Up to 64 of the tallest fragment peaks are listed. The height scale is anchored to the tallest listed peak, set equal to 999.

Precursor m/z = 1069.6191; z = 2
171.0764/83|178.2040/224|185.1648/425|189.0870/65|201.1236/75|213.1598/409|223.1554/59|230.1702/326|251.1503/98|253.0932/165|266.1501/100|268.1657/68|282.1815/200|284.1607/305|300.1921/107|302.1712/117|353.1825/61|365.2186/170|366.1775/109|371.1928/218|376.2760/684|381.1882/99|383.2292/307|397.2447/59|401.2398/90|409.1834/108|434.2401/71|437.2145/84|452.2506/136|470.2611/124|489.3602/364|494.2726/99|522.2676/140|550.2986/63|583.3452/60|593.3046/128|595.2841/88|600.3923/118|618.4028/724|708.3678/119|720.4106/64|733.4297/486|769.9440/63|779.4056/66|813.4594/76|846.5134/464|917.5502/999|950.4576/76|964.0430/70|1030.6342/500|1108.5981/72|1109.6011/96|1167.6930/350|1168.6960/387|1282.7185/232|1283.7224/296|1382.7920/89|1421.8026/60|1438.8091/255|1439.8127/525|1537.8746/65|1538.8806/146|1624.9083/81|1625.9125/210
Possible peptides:
1. VISTLSVGVDHLALDEIK(tmt)	almost certain, 99%
Modifications: a TMT 6/10/11-plex tag on K18 | Molecular formula: C93[13C]4H165N22[15N]O30 | Theoretical neutral mass: 2137.2197 Da | Mass error: +1.8 ppm | Protein match: Glyoxylate reductase/hydroxypyruvate reductase (Grhpr, Q91Z53) | Location: 77-94 | Species: Mus musculus | Observed mass: 2137.224 Da
What each peak is:
171.0764/83 "ST-H2O internal"|178.2040/224 "unknown"|185.1648/425 "a2"|189.0870/65 "ST internal"|201.1236/75 "IS internal"|213.1598/409 "b2"|223.1554/59 "HL-CO internal"|230.1702/326 "intact tag"|251.1503/98 "HL internal"|253.0932/165 "DH internal"|266.1501/100 "unknown"|268.1657/68 "unknown"|282.1815/200 "b3-H2O"|284.1607/305 "IST-H2O internal"|300.1921/107 "b3"|302.1712/117 "IST internal"|353.1825/61 "unknown"|365.2186/170 "unknown"|366.1775/109 "DHL internal"|371.1928/218 "VGVD internal"|376.2760/684 "y1"|381.1882/99 "unknown"|383.2292/307 "b4-H2O"|397.2447/59 "unknown"|401.2398/90 "b4"|409.1834/108 "GVDH internal"|434.2401/71 "unknown"|437.2145/84 "DHLA internal"|452.2506/136 "unknown"|470.2611/124 "unknown"|489.3602/364 "y2"|494.2726/99 "unknown"|522.2676/140 "unknown"|550.2986/63 "unknown"|583.3452/60 "b6-H2O"|593.3046/128 "unknown"|595.2841/88 "unknown"|600.3923/118 "y3-H2O"|618.4028/724 "y3"|708.3678/119 "unknown"|720.4106/64 "unknown"|733.4297/486 "y4"|769.9440/63 "unknown"|779.4056/66 "unknown"|813.4594/76 "unknown"|846.5134/464 "y5"|917.5502/999 "y6"|950.4576/76 "unknown"|964.0430/70 "unknown"|1030.6342/500 "y7"|1108.5981/72 "b11"|1109.6011/96 "b11 isotope"|1167.6930/350 "y8"|1168.6960/387 "y8 isotope"|1282.7185/232 "y9"|1283.7224/296 "y9 isotope"|1382.7920/89 "unknown"|1421.8026/60 "unknown"|1438.8091/255 "y11"|1439.8127/525 "unknown"|1537.8746/65 "y12"|1538.8806/146 "unknown"|1624.9083/81 "y13"|1625.9125/210 "unknown"

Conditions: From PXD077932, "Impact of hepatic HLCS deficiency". The origin of the sample is Mus musculus. Sample conditions: run type: fraction series; material: liver; genotype: Hlcs floxed; time: 24 h fasted; tmt mix: eGFP-injected control and iCre-injected Hlcs liver knockout; fraction: 2. The digest was prepared with trypsin. The spectra come from Orbitrap Fusion Lumos, and fragmentation was by HCD.